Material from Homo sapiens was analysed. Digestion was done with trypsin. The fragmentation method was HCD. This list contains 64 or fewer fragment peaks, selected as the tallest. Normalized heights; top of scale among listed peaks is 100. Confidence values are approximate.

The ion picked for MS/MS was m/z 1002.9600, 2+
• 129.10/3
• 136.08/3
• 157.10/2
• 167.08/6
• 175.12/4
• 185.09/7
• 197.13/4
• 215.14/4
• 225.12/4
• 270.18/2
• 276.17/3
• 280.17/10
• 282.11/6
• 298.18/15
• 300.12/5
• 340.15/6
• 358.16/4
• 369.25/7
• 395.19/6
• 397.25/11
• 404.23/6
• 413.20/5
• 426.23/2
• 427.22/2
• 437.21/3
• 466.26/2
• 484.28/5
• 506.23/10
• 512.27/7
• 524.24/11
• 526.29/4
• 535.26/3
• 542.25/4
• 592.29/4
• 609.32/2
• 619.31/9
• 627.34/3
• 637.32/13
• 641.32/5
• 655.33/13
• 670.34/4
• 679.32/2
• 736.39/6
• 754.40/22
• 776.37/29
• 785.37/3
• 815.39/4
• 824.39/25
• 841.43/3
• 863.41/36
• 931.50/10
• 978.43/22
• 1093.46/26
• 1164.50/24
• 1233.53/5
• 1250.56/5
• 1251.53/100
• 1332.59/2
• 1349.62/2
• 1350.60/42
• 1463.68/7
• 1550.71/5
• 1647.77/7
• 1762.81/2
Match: ELDPSLVSAN(deam)DSPSGMQTR
Conf.: 99%
Other possibilities: n/a
Modifications: deamidation on N10
Calculated mass: 2003.9106 Da
Mass error: -2.6 ppm
Protein match: Telomere-associated protein RIF1 (RIF1, Q5UIP0)
Organism: Homo sapiens
Observed mass: 2003.905 Da
Assignments:
• 129.10/3 "n/a"
• 136.08/3 "n/a"
• 157.10/2 "int. PS-CO"
• 167.08/6 "int. PS-H2O"
• 175.12/4 "y1"
• 185.09/7 "int. PS"
• 197.13/4 "n/a"
• 215.14/4 "a2"
• 225.12/4 "b2-H2O"
• 270.18/2 "n/a"
• 276.17/3 "y2"
• 280.17/10 "int. PSL-H2O"
• 282.11/6 "int. DPS-H2O"
• 298.18/15 "int. PSL"
• 300.12/5 "int. DPS"
• 340.15/6 "b3-H2O"
• 358.16/4 "b3"
• 369.25/7 "n/a"
• 395.19/6 "n/a"
• 397.25/11 "int. PSLV"
• 404.23/6 "y3"
• 413.20/5 "int. LDPS"
• 426.23/2 "n/a"
• 427.22/2 "n/a"
• 437.21/3 "b4-H2O"
• 466.26/2 "n/a"
• 484.28/5 "int. PSLVS"
• 506.23/10 "n/a"
• 512.27/7 "n/a"
• 524.24/11 "b5-H2O"
• 526.29/4 "n/a"
• 535.26/3 "y4"
• 542.25/4 "b5"
• 592.29/4 "y5"
• 609.32/2 "n/a"
• 619.31/9 "n/a"
• 627.34/3 "a6"
• 637.32/13 "b6-H2O"
• 641.32/5 "n/a"
• 655.33/13 "b6"
• 670.34/4 "n/a"
• 679.32/2 "y6"
• 736.39/6 "b7-H2O"
• 754.40/22 "b7"
• 776.37/29 "y7"
• 785.37/3 "n/a"
• 815.39/4 "y16-H2O++"
• 824.39/25 "y16++"
• 841.43/3 "b8"
• 863.41/36 "y8"
• 931.50/10 "n/a"
• 978.43/22 "y9"
• 1093.46/26 "y10"
• 1164.50/24 "y11"
• 1233.53/5 "y12-H2O"
• 1250.56/5 "n/a"
• 1251.53/100 "y12"
• 1332.59/2 "y13-H2O"
• 1349.62/2 "n/a"
• 1350.60/42 "y13"
• 1463.68/7 "y14"
• 1550.71/5 "y15"
• 1647.77/7 "y16"
• 1762.81/2 "y17"